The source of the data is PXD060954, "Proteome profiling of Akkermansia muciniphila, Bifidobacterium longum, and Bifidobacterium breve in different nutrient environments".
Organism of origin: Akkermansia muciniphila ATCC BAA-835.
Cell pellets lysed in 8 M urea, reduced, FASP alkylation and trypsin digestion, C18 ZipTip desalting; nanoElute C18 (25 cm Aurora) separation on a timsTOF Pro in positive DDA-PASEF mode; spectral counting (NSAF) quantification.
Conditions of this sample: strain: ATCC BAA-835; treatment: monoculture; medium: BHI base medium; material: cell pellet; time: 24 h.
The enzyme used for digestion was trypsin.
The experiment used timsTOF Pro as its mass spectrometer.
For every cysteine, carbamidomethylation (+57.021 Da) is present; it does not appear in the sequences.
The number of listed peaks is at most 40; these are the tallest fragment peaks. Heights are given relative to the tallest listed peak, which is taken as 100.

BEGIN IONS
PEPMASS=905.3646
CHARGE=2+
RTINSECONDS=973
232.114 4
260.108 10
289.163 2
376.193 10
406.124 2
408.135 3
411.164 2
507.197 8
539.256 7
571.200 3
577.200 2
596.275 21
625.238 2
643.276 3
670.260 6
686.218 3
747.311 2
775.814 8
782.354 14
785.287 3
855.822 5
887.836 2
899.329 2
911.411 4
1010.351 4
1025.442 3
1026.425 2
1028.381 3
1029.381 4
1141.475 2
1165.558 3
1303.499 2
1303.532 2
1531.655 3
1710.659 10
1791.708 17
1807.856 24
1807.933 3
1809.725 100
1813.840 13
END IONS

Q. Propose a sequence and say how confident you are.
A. VCGW(kyn)YDNEWGYSNR
Estimated probability: 0.90
Alternatives: nothing close

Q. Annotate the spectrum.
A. 232.11 = a_2, 260.11 = b_2, 289.16 = y_2, 376.19 = y_3, 408.14 = int. CGW(kyn), 411.16 = int. GW(kyn)Y, 507.20 = b_4, 539.26 = y_4, 571.20 = int. CGW(kyn)Y, 596.28 = y_5, 643.28 = y_10-H2O(2+), 670.26 = b_5, 747.31 = y_11(2+), 775.81 = y_12(2+), 782.35 = y_6, 785.29 = b_6, 855.82 = y_13(2+), 899.33 = b_7, 911.41 = y_7, 1010.35 = b_8-H2O, 1025.44 = y_8, 1028.38 = b_8, 1303.53 = y_10, 1710.66 = y_13, 1809.73 = p

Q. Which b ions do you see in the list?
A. b2, b4, b5, b6, b7 and b8.

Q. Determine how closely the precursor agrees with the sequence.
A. That is an error of -3.7 ppm, since the calculated m/z is 905.3679.

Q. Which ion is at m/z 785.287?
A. You are looking at b_6 at m/z 785.287, which corresponds to the first 6 residues (VCGWYD), charge 1+.